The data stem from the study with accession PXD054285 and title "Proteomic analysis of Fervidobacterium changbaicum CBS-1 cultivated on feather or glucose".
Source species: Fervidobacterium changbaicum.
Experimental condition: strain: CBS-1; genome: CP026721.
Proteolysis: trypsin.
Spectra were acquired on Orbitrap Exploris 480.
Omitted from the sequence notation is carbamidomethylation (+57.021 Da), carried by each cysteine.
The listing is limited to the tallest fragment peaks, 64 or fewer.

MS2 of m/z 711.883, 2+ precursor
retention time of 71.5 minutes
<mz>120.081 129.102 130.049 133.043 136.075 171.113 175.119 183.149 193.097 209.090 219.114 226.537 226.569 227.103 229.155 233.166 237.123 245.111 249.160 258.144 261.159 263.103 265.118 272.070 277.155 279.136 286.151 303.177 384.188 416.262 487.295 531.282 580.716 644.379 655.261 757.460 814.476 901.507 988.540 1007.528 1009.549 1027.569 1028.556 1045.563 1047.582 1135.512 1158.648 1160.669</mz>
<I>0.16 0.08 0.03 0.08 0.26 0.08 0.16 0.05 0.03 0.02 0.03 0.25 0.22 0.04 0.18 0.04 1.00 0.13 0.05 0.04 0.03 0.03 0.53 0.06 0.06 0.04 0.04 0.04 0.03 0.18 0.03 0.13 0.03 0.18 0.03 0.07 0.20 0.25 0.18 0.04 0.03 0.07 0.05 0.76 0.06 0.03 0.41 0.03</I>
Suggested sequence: TYLGSSGILDIQR
Probability correct: 0.99
Mods: none
Formula: C62H103N17O21
Matched intensity: 71%
Bonds covered: 11 of 12
Taxon: Fervidobacterium changbaicum
Observed mass: 1421.751 Da
Stretches of unproven order: T1-Y2
Ion assignments: {"imm Y": 136.08, "LG internal": 171.11, "y1": 175.12, "a2": 237.12, "YL-CO internal": 249.16, "LGS internal": 258.14, "b2": 265.12, "YL internal": 277.16, "y2-NH3": 286.15, "y2": 303.18, "y3": 416.26, "y4": 531.28, "y5": 644.38, "y6": 757.46, "y7": 814.48, "y8": 901.51, "y9": 988.54, "y10": 1045.56, "y11": 1158.65}